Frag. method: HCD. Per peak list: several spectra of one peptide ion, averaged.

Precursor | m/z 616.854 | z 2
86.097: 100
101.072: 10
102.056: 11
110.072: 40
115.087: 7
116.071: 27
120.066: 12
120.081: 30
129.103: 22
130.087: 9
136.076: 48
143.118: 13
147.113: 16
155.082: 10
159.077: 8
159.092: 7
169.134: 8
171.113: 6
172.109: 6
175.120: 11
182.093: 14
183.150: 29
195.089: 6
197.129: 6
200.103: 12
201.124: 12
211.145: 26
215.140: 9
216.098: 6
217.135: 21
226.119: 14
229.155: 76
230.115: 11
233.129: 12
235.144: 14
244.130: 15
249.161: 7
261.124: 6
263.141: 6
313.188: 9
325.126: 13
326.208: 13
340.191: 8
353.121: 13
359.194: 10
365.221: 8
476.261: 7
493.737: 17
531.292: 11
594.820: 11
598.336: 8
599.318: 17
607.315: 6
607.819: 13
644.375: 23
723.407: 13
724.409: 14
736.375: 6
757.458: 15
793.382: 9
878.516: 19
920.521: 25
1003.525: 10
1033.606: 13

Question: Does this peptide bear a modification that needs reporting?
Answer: No, nothing to report.

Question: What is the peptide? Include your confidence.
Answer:
#1 QAIYILENIR	high, 99%

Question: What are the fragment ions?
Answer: 175.120 is y1 +R; 531.292 is y4 +ENI; 644.375 is y5 +L; 757.458 is y6 +I; 920.521 is y7 +Y; 1033.606 is y8 +I; 200.103 is b2 +QA; 313.188 is b3 +I; 182.093 is b2-H2O; 101.072 is a1; 172.109 is a2; 86.097 is imm L/I; 102.056 is imm E; 136.076 is imm Y

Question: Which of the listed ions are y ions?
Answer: y1, y4, y5, y6, y7 and y8.